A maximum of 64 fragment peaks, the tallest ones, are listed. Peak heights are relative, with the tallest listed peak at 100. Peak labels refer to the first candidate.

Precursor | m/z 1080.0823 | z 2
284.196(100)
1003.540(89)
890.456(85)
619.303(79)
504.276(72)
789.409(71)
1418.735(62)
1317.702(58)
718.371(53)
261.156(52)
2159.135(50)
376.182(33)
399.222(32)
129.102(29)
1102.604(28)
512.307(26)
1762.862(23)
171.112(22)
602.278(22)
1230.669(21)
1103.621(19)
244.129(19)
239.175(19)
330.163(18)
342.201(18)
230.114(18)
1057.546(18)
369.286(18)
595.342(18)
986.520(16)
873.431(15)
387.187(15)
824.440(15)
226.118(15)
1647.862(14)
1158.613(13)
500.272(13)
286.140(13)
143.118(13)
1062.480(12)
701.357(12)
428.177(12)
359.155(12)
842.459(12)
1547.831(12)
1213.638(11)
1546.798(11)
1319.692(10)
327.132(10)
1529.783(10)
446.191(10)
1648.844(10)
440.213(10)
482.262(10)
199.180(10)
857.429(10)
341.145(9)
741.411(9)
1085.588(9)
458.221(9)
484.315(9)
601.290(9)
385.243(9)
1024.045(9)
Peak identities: 261.16: y2 +NK, 376.18: y3 +D, 504.28: y4 +K, 619.30: y5 +D, 718.37: y6 +V, 789.41: y7 +A, 890.46: y8 +T, 1003.54: y9 +L, 1102.60: y10 +V, 1230.67: y11 +Q, 1317.70: y12 +S, 1418.74: y13 +T, 1546.80: y14 +Q, 1647.86: y15 +T, 1762.86: y16 +D, 171.11: b2 +LG, 284.20: b3 +L, 512.31: b5 +LD, 741.41: b7 +TQ, 842.46: b8 +T, 1057.55: b10 +SQ, 129.10: y1-H2O, 244.13: y2-NH3, 359.16: y3-NH3, 601.29: y5-H2O, 602.28: y5-NH3, 873.43: y8-NH3, 986.52: y9-NH3, 1085.59: y10-NH3, 1213.64: y11-NH3, 1529.78: y14-NH3, 595.34: b6-H2O, 143.12: a2, 484.32: a5, 230.11: int. TQ, 286.14: int. AVD, 330.16: int. LDT, 342.20: int. LLD, 385.24: int. VLTA, 387.19: int. TAVD, 399.22: int. GLLD, 458.22: int. LDTQ
Possible peptides: {"LGLLDTQTSQVLTAVDKDNK": "99%"}
Formula: C92H159N25O34
Mass error: +0.9 ppm
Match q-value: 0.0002

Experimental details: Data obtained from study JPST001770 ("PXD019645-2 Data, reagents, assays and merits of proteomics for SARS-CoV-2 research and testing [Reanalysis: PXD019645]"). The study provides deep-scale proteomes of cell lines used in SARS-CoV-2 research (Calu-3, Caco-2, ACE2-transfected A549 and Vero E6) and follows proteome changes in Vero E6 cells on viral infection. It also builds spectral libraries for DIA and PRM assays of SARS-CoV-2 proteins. Protease for the digest: trypsin. The instrument was Orbitrap Fusion Lumos.